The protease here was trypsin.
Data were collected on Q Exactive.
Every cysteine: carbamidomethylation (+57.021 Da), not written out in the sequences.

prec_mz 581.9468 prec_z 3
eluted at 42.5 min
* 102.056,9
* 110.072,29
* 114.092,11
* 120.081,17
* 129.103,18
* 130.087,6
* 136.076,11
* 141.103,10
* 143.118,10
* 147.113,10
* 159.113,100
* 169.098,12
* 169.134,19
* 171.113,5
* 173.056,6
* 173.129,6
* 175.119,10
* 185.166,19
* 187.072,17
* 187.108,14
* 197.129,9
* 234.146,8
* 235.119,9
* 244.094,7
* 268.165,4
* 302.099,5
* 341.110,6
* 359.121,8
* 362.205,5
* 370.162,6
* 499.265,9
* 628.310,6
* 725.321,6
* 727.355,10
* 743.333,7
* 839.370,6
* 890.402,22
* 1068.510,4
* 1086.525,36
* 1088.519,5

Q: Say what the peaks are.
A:
y1 +K	147.113
y3 +NT	362.205
y4 +H	499.265
y5 +E	628.310
y6 +D	743.333
y7 +F	890.402
y9 +PV	1086.525
b2 +SV	187.108
y1-H2O	129.103
y1-NH3	130.087
y6-H2O	725.321
y9-H2O	1068.510
b2-H2O	169.098
a2	159.113
internal GL-CO	143.118
internal PV-CO	169.134
internal GL	171.113
internal DG	173.056
internal GE	187.072
internal PV	197.129
internal GEG	244.094
internal GLP	268.165
internal DGE	302.099
internal DGEG	359.121
imm. E	102.056
imm. H	110.072
imm. F	120.081

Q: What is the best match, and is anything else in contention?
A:
1. SVDGEGLPVFDEHNTK | 99%

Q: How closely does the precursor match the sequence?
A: Computed m/z 581.9443, giving +4.3 ppm error.

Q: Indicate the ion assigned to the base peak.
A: m/z 159.113, ion a2, the first 2 residues (SV), charge 1+, minus CO.

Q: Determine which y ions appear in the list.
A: y1, y3, y4, y5, y6, y7 and y9.